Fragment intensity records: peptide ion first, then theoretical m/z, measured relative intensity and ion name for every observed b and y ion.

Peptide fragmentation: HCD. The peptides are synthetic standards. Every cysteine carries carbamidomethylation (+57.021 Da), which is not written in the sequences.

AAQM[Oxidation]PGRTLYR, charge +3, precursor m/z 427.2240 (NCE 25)
- 604.814 32 y_10 2+
- 569.295 100 y_9 2+
- 552.314 1 y_4
- 505.266 45 y_8 2+
- 451.266 1 y_3
- 431.748 52 y_7 2+
- 418.175 3 b_4
- 383.222 1 y_6 2+
- 338.182 1 y_2
- 271.140 5 b_3
- 175.119 3 y_1
- 143.081 18 b_2
- 136.074 1 imm(Y)

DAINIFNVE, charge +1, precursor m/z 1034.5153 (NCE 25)
- 887.462 94 b_8
- 848.451 2 y_7
- 788.394 25 b_7
- 735.367 6 y_6
- 674.351 36 b_6
- 621.324 8 y_5
- 527.282 97 b_5
- 508.240 24 y_4
- 414.198 100 b_4
- 300.155 19 b_3
- 247.129 7 y_2
- 187.071 3 b_2

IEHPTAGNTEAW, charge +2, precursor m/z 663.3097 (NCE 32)
- 1121.522 40 b_11
- 1050.485 52 b_10
- 921.442 19 b_9
- 820.395 27 b_8
- 706.352 10 b_7
- 649.330 12 b_6
- 380.193 31 b_3
- 276.134 53 y_2
- 205.097 100 y_1

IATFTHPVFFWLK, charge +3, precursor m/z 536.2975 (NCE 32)
- 1347.688 3 b_11
- 1321.709 1 y_10
- 1174.641 10 y_9
- 1161.609 1 b_10
- 1073.593 13 y_8
- 936.534 100 y_7
- 839.481 6 y_6
- 747.401 44 y_12 2+
- 740.413 15 y_5
- 711.882 42 y_11 2+
- 671.351 1 b_6
- 661.358 13 y_10 2+
- 593.345 8 y_4
- 587.824 12 y_9 2+
- 537.300 22 y_8 2+
- 468.771 10 y_7 2+
- 446.276 12 y_3
- 286.176 1 b_3
- 260.197 17 y_2
- 185.128 31 b_2
- 147.113 22 y_1

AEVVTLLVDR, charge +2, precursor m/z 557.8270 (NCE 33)
- 914.567 36 y_8
- 815.499 64 y_7
- 716.430 100 y_6
- 615.382 24 y_5
- 502.298 32 y_4
- 389.214 19 y_3
- 300.155 48 b_3
- 290.146 49 y_2
- 201.087 85 b_2
- 175.119 62 y_1

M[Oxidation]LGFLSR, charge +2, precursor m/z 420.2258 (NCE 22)
- 692.409 12 y_6
- 579.325 100 y_5
- 578.301 1 b_5
- 522.303 13 y_4
- 465.217 3 b_4
- 375.235 12 y_3
- 318.148 6 b_3
- 290.166 1 y_5 2+
- 262.151 15 y_2
- 261.127 26 b_2
- 175.119 2 y_1

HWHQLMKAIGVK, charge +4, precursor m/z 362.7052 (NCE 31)
- 833.388 12 b_6
- 746.459 8 y_7
- 702.347 12 b_5
- 615.419 9 y_6
- 589.263 15 b_4
- 516.763 7 b_8 2+
- 487.324 16 y_5
- 481.245 5 b_7 2+
- 461.204 15 b_3
- 417.197 5 b_6 2+
- 416.287 27 y_4
- 373.733 4 y_7 2+
- 351.677 28 b_5 2+
- 344.845 6 b_8 3+
- 324.146 34 b_2
- 321.166 3 b_7 3+
- 308.213 2 y_6 2+
- 303.203 68 y_3
- 295.135 43 b_4 2+
- 246.181 12 y_2
- 231.106 14 b_3 2+
- 208.647 3 y_4 2+
- 147.113 100 y_1

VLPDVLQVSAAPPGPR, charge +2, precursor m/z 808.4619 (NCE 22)
- 1403.764 6 y_14
- 1306.711 1 y_13
- 1191.684 2 y_12
- 1093.625 41 b_11
- 1092.616 11 y_11
- 1022.588 5 b_10
- 979.532 12 y_10
- 951.551 3 b_9
- 864.519 15 b_8
- 851.473 13 y_9
- 765.451 7 b_7
- 758.928 3 y_15 2+
- 752.405 28 y_8
- 702.386 100 y_14 2+
- 665.373 7 y_7
- 637.392 8 b_6
- 594.336 15 y_6
- 524.308 20 b_5
- 523.299 87 y_5
- 426.246 3 y_4
- 426.240 3 y_9 2+
- 425.239 3 b_4
- 329.193 1 y_3
- 272.172 1 y_2
- 213.160 5 b_2

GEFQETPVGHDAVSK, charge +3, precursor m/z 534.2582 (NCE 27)
- 909.479 34 y_9
- 713.358 48 y_7
- 707.852 100 y_13 2+
- 656.336 14 y_6
- 634.318 53 y_12 2+
- 570.288 81 y_11 2+
- 505.767 61 y_10 2+
- 455.243 69 y_9 2+
- 334.140 12 b_3
- 234.145 15 y_2
- 187.071 58 b_2
- 147.113 31 y_1